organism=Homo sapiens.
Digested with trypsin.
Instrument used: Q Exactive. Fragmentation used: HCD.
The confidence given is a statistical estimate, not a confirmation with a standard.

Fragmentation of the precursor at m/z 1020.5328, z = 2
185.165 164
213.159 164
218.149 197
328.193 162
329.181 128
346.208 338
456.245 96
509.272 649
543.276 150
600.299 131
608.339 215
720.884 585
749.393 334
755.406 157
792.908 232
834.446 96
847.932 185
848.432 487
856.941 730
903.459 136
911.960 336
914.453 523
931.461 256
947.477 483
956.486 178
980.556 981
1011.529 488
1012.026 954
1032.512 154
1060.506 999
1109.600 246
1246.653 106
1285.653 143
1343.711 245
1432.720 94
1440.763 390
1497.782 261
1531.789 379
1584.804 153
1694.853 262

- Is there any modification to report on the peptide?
  No modification to report.

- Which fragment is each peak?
  185.165 is a2, 213.159 is b2, 218.149 is y2, 329.181 is y3-NH3, 346.208 is y3, 456.245 is b4, 509.272 is y4, 543.276 is b5, 600.299 is b6, 608.339 is y5, 720.884 is y12 2+, 749.393 is y13 2+, 755.406 is y6, 792.908 is y14 2+, 847.932 is b15 2+, 848.432 is y15-NH3 2+, 856.941 is y15 2+, 911.960 is b16 2+, 914.453 is y16 2+, 931.461 is b9, 947.477 is b17 2+, 980.556 is y8, 1011.529 is p-H2O 2+, 1012.026 is p-NH3 2+, 1032.512 is a10, 1060.506 is b10, 1109.600 is y9, 1246.653 is y10, 1285.653 is b12, 1343.711 is y11, 1432.720 is b13, 1440.763 is y12, 1497.782 is y13, 1531.789 is b14, 1584.804 is y14, 1694.853 is b15

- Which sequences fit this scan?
  LVDQSGPPHEPKFVYQAK
Estimated confidence: confident, 99%

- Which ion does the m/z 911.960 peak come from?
  mz=911.960; ion=b16 2+; description=the first 16 residues (LVDQSGPPHEPKFVYQ), charge 2+

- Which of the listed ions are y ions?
  y2, y3, y4, y5, y6, y8, y9, y10, y11, y12, y13, y14, y15 and y16.

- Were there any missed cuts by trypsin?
  The chain stayed uncut after K12, which makes 1.